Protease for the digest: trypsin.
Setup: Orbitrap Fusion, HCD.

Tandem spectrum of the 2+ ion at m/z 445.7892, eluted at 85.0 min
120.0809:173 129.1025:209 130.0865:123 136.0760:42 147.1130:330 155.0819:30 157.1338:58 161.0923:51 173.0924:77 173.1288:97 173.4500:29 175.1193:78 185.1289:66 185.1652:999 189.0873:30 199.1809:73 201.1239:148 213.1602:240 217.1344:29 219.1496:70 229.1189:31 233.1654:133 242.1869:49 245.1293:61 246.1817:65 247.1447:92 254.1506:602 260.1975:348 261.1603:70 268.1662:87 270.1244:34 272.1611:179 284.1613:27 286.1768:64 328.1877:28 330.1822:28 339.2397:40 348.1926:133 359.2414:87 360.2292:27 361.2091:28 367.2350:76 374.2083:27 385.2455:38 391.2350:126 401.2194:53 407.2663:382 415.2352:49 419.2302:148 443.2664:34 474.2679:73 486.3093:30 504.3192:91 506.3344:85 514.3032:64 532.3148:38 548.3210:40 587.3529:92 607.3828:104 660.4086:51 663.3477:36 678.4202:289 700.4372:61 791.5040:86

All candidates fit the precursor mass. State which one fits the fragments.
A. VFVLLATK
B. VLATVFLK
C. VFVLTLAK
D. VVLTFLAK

Candidate B. In terms of matched b and y ions, the counts are 3 for A, 9 for B, 3 for C and 2 for D.

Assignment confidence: 0.99
Annotated peaks:
185.1652: a(2)
254.1506: ATV-H2O internal
407.2663: y(3)
260.1975: y(2)
147.1130: y(1)
678.4202: y(6)
213.1602: b(2)
129.1025: y(1)-H2O
272.1611: ATV internal
120.0809: imm F
419.2302: ATVF internal
201.1239: TV internal
348.1926: TVF internal
233.1654: FL-CO internal
130.0865: y(1)-NH3
607.3828: y(5)
173.1288: TV-CO internal
247.1447: VF internal
268.1662: LAT-H2O internal
791.5040: y(7)
506.3344: y(4)
173.0924: AT internal
367.2350: b(4)-H2O
219.1496: VF-CO internal
261.1603: FL internal
185.1289: LA internal
286.1768: LAT internal
157.1338: LA-CO internal
660.4086: y(6)-H2O
242.1869: y(2)-H2O
385.2455: b(4)
155.0819: AT-H2O internal
330.1822: TVF-H2O internal
360.2292: VFL internal